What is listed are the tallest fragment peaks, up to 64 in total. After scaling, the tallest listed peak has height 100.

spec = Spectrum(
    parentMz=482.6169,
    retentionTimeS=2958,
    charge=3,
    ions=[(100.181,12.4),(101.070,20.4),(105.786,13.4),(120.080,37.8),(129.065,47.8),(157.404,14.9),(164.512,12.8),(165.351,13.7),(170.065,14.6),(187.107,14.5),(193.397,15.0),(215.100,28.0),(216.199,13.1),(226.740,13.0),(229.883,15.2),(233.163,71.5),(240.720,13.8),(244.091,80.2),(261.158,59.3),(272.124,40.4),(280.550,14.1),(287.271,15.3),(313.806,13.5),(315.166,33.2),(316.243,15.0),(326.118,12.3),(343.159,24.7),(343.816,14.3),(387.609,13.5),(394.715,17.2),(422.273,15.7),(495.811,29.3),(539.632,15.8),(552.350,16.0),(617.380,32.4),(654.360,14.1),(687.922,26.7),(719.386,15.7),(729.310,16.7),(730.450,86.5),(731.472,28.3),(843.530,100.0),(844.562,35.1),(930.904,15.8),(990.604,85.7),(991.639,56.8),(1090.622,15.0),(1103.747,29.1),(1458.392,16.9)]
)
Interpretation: AGDVIFLLSRINK
Certainty: 99%
Lower-ranked matches: none
PTMs: none
Elemental formula: C66H112N18O18
Error: -7.8 ppm
Intensity explained: 57%
Protein match: Neutrophil cytosol factor 4 (NCF4, Q15080)
Residues: 193-205
Organism: Homo sapiens
Precursor neutral mass: 1444.829 Da
Order not fixed by the main ion series: S9-I11, N12-K13
Peak annotations: {"a2": 101.070, "imm F": 120.080, "b2": 129.065, "internal DV-CO": 187.107, "internal DV": 215.100, "b3": 244.091, "y2": 261.158, "internal GDV": 272.124, "a4": 315.166, "b4": 343.159, "y7^2": 422.273, "y8^2": 495.811, "y9^2": 552.350, "y5": 617.380, "y12^2": 687.922, "y6": 730.450, "y7": 843.530, "y8": 990.604}

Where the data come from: The sample material stems from Homo sapiens. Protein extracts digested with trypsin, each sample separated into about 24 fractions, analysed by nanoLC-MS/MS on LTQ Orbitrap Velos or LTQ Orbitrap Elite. enzyme=trypsin. Peptide fragmentation: HCD.